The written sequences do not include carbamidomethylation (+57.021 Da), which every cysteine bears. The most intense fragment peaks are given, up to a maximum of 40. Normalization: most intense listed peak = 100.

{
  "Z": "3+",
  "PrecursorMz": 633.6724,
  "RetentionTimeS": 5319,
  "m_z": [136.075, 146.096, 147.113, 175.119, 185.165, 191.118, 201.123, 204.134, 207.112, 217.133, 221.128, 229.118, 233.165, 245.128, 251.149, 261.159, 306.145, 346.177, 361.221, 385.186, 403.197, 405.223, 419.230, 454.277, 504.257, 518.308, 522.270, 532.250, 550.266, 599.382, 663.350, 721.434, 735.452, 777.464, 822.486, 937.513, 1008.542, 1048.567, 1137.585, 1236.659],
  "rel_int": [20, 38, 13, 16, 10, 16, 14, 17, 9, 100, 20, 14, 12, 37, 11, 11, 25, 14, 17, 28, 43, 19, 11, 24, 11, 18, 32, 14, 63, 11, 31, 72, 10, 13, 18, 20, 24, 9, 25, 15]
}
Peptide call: [Delta:H(2)C(2)]-AFTGFIVEADTPGIHIGK
Est. probability: 90%
Modified residues: an acetaldehyde adduct on the N-terminus | Calculated mass: 1897.9938 Da | Error: +0.8 ppm | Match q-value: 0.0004 | Protein: Medium-chain specific acyl-CoA dehydrogenase, mitochondrial (Acadm, P45952) | Residues: 218-235 | Order taken from the database: A1-F2, P12-I14, H15-I16
Peaks accounted for: a2 = 217.133, y7 = 721.434, b5 = 550.266, b4 = 403.197, b2 = 245.128, a5 = 522.270, b6 = 663.350, b4-H2O = 385.186, internal-FTG = 306.145, y11 = 1137.585, y10 = 1008.542, y4 = 454.277, y9 = 937.513, internal-PGIH = 405.223, y8 = 822.486, internal-PGIHI = 518.308, y7²⁺ = 361.221, y2 = 204.134, y12 = 1236.659, internal-VE-CO = 201.123, internal-VE = 229.118, b5-H2O = 532.250, b3 = 346.177, y1 = 147.113, internal-FI-CO = 233.165, internal-FI = 261.159, internal-IH = 251.149, internal-TGFI = 419.230

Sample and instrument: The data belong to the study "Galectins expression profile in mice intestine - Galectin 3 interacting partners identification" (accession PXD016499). Species: Mus musculus. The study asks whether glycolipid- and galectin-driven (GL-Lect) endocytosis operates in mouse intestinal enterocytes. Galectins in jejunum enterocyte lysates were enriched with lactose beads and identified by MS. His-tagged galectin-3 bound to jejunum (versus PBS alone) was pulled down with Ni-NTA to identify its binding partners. The peptides result from digestion with trypsin. The technique used to fragment the peptides was HCD.